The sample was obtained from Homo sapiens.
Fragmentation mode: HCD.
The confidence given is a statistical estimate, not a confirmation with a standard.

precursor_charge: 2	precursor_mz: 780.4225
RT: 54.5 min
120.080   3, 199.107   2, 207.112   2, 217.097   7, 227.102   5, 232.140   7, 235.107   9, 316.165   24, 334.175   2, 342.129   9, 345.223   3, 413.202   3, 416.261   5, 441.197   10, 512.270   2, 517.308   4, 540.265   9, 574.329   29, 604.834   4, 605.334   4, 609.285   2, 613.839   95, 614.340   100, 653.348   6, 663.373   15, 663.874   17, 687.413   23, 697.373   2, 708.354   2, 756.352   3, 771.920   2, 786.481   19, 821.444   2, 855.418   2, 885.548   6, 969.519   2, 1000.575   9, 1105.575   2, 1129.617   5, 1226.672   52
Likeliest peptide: FSVPEDVVLGTAIGR (0.99)
Formula: C70H114N18O22 | Theoretical neutral mass: 1558.8355 Da | Intensity explained: 97% | Species: Homo sapiens | Neutral mass: 1558.830 Da
Fragment matches: 120.08 -> Imm-F; 199.11 -> int. PE-CO; 207.11 -> a2; 217.10 -> b2-H2O; 227.10 -> int. PE; 232.14 -> y2; 235.11 -> b2; 316.17 -> b3-H2O; 334.18 -> b3; 342.13 -> int. PED; 345.22 -> y3; 413.20 -> int. SVPE; 416.26 -> y4; 441.20 -> int. VPED; 517.31 -> y5; 540.27 -> int. PEDVV; 574.33 -> y6; 604.83 -> y12-H2O^2; 605.33 -> y12-H2O^2 M+1; 613.84 -> y12^2; 614.34 -> y12^2 M+1; 653.35 -> int. PEDVVL; 663.37 -> y13^2; 663.87 -> y13^2 M+1; 687.41 -> y7; 756.35 -> b7-H2O; 786.48 -> y8; 855.42 -> b8-H2O; 885.55 -> y9; 1000.58 -> y10; 1129.62 -> y11; 1226.67 -> y12